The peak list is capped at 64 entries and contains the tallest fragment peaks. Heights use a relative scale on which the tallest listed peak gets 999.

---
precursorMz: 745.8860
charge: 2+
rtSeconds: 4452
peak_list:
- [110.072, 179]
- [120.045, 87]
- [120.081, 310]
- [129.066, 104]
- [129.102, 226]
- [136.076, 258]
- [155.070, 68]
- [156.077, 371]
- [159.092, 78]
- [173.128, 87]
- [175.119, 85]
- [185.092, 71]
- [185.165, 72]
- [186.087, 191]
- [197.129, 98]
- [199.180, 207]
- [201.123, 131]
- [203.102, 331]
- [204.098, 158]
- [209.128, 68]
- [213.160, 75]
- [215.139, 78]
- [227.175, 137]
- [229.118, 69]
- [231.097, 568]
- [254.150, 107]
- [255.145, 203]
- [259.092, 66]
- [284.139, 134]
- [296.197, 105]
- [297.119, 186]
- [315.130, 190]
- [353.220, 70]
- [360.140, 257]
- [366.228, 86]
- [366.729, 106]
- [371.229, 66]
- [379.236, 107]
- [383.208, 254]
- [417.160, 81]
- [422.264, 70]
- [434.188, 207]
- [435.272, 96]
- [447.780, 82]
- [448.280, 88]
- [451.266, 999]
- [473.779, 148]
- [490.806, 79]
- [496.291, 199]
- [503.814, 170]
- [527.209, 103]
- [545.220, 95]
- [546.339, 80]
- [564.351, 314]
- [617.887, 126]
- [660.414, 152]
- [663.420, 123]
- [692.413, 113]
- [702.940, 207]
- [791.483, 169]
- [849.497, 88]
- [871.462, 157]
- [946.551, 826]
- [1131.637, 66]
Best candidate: TEEGQPWVLPVVH [very high, 99%]
Modifications: none; Chemical formula: C69H103N17O20; Theoretical neutral mass: 1489.7565 Da; Intensity explained: 60%; Cleavages seen: 10 of 12; Protein's organism: Caenorhabditis elegans; Measured neutral mass: 1489.757 Da; Specificity: one end was not made by the enzyme; Residues whose order the peaks leave open: T1-E2, P10-V11
Ion assignments: 156.077 y1, 255.145 y2, 451.266 y4, 564.351 y5, 663.420 y6, 849.497 y7, 946.551 y8, 473.779 y8(2+), 1131.637 y10, 231.097 b2, 360.140 b3, 417.160 b4, 545.220 b5, 527.209 b5-H2O, 203.102 a2, 185.165 internal VL-CO, 186.087 internal GQ, 197.129 internal PV, 213.160 internal VL, 259.092 internal EE, 284.139 internal PW, 296.197 internal PVV, 297.119 internal EGQ-H2O, 315.130 internal EGQ, 383.208 internal PWV, 496.291 internal PWVL, 692.413 internal PWVLPV, 110.072 imm H, 159.092 imm W

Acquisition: Organism(s): Caenorhabditis elegans. Protein cleavage by trypsin. MS/MS on Q Exactive HF, fragmentation by HCD.